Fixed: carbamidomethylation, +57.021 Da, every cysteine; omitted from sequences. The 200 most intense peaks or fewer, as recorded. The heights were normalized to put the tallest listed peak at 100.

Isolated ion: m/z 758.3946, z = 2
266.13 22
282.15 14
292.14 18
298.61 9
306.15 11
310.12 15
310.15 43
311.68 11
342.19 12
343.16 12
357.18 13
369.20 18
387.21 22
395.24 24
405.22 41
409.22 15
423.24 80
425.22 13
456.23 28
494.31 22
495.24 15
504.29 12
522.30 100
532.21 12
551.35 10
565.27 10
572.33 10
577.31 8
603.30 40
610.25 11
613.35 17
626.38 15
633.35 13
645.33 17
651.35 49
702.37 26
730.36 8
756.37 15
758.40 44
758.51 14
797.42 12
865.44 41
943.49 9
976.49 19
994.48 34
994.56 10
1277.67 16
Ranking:
- HTAIVEYVFSGHR, 0.99
Modifications: none
Precursor error: +7.7 ppm
Explained intensity: 56%
Bonds covered: 9 of 12
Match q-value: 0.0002
Source protein: Ribonuclease (LOC123447219, A0A8I7B6P8)
Position in protein: 590-602
Taxon: Hordeum vulgare
Observed mass: 1514.775 Da
Order not shown by the fragments: H1-T2, G11-R13
Interpreted peaks:
369.20	y3 +GHR
456.23	y4 +S
603.30	y5 +F
702.37	y6 +V
865.44	y7 +Y
994.48	y8 +E
1277.67	y11 +AIV
310.15	b3 +HTA
423.24	b4 +I
522.30	b5 +V
651.35	b6 +E
292.14	b3-H2O
405.22	b4-H2O
504.29	b5-H2O
633.35	b6-H2O
395.24	a4

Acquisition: The sample was sourced from Hordeum vulgare. The study characterises the proteome of barley mitotic metaphase chromosomes purified by flow cytometric sorting, testing several nuclease-assisted protein extraction and peptide fractionation protocols. Enrichment of chromosomal proteins was assessed against the original root-tip homogenate and the chromosome-depleted fraction. Formaldehyde-fixed flow-sorted chromosomes were decrosslinked by heat, DNA digested by nuclease, proteins digested with trypsin in-gel or in-solution, peptides fractionated by SCX or reversed-phase microgradient, then nanoLC-MS/MS on a maXis UHR-Q-TOF, top-5 data-dependent CID. Sample conditions: strain: Morex. Proteins were proteolysed with trypsin. The instrument in this experiment was maXis.